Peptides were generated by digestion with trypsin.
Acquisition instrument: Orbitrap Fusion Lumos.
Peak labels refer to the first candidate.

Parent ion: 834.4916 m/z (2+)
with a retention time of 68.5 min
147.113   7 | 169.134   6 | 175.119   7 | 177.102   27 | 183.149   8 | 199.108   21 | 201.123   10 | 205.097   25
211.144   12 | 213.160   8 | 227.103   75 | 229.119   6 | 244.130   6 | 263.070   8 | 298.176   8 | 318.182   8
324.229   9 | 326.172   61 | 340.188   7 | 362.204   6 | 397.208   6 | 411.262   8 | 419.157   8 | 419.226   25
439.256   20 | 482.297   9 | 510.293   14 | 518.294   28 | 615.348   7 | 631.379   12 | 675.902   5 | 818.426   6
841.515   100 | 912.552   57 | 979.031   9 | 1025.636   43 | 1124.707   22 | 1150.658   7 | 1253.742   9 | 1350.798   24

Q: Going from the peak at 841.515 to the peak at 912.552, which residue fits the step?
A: It works out to 71.037, which fits alanine (A) (residue mass 71.037).

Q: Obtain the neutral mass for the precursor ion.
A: 1666.969 Da, the result of (m/z minus 1.00728) times 2.

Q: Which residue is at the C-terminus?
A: K (lysine).

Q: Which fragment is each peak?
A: y8 841.515; internal PE 227.103; internal PEV 326.172; y9 912.552; y10 1025.636; a2 177.102; b2 205.097; y13 1350.798; y11 1124.707; internal PE-28 199.108; internal LPEV 439.256; internal PEVLA 510.293; internal LP 211.144; y6 631.379; internal EV-28 201.123; y12 1253.742; internal LP-28 183.149; b3 318.182; internal VL 213.160; y1 147.113; internal LPE 340.188; internal EV 229.119; y13^2 675.902

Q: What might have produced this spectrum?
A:
* GFLPEVLAPLVVGTQK (secure, 99%)

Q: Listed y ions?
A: y1, y6, y8, y9, y10, y11, y12 and y13.

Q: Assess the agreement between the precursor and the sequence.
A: The theoretical m/z is 834.4902, which gives an error of +1.7 ppm.